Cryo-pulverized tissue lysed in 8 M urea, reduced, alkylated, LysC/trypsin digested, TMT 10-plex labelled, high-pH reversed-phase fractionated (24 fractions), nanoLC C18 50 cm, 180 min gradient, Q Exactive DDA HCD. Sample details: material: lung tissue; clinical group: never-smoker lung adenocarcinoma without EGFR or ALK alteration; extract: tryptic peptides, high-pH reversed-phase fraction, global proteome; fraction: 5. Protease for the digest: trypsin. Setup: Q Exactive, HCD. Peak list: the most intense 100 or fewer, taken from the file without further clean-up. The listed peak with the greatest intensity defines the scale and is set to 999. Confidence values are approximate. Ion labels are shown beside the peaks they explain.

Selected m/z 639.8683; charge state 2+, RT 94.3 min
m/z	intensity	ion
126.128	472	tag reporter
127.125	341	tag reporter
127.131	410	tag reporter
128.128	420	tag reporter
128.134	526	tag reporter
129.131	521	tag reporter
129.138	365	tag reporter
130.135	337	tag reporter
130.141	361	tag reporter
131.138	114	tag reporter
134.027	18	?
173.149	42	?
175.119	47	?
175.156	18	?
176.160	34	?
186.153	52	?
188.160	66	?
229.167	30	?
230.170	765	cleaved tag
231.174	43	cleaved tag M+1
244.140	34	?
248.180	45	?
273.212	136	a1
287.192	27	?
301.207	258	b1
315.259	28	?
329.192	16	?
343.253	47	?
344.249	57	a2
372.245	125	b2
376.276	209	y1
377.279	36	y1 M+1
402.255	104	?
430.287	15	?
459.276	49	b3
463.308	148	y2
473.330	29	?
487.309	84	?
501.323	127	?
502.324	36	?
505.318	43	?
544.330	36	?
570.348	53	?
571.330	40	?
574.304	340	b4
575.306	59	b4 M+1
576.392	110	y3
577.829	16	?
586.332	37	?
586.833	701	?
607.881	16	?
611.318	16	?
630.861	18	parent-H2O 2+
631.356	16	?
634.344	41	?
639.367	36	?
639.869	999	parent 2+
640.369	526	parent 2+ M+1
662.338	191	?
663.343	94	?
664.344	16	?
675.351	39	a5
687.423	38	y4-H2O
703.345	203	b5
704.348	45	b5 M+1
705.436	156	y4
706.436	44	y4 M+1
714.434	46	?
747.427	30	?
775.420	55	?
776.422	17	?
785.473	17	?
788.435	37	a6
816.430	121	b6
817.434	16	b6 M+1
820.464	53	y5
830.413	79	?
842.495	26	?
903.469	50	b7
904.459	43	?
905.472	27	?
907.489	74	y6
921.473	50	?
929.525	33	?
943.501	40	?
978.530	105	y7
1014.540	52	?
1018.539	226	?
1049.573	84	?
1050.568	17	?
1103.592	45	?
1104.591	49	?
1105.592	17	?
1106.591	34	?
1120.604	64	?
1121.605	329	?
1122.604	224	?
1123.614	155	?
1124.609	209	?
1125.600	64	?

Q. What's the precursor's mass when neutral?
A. 1277.722 Da, found by subtracting 1.00728 from the m/z and multiplying the difference by 2.

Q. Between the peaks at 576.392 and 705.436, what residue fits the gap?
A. The gap is 129.044, which matches glutamate (E), residue mass 129.043.

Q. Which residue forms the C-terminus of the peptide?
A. Lysine [K].

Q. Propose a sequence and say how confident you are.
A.
* (tmt)-AASDELSK(tmt) (firm)

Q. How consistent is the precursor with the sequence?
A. Computed m/z 639.8689, giving -1.0 ppm error.

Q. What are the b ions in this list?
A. b1, b2, b3, b4, b5, b6 and b7.